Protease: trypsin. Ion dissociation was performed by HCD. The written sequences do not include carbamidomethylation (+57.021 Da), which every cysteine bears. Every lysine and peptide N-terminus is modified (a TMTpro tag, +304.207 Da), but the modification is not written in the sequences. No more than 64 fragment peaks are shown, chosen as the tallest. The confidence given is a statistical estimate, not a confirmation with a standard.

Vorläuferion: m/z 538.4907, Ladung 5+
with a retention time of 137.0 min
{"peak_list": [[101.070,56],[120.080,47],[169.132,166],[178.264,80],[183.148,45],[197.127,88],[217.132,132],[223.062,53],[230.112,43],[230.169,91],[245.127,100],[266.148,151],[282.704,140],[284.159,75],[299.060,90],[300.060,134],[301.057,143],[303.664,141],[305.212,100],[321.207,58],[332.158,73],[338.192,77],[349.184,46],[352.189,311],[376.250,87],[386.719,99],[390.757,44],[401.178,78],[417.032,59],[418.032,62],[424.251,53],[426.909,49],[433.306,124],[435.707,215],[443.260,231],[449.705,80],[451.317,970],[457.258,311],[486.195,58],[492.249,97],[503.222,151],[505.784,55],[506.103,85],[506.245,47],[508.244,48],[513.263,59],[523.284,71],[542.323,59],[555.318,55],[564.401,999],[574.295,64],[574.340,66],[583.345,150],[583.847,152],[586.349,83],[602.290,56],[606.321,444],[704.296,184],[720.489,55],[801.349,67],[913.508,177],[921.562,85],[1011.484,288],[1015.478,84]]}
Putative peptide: AM(+15.99)T(+79.97)PPLPVSTQPFSNGVLK
Conf.: 0.99
Molecular formula: C106[13C]14H197N24[15N]4O36PS
Precursor error: -3.1 ppm
Backbone bonds with an ion: 10 of 18
Neutral mass: 2687.417 Da
Stretches of unproven order: P5-L6, P7-Q11, P12-F13, S14-N15, G16-V17
Fragment ions: immonium Q (101.070), immonium F (120.080), int PV-28 (169.132), int PV (197.127), int PF-28 (217.132), int TQ (230.112), int PF (245.127), int PVS-18 (266.148), y2(2+) (282.704), int PVS (284.159), tag ion (305.212), int PFS (332.158), b1 (376.250), y1-18 (433.306), y1 (451.317), int PFSNG (503.222), int PVSTQ (513.263), b2 (523.284), y2 (564.401), y8-18(2+) (574.340), y8(2+) (583.345), y8(2+) M+1 (583.847), int PFSNGV (602.290), b3-98 (606.321), b3 (704.296), y4 (720.489), b4 (801.349), b6-98 (913.508), y6 (921.562), b6 (1011.484)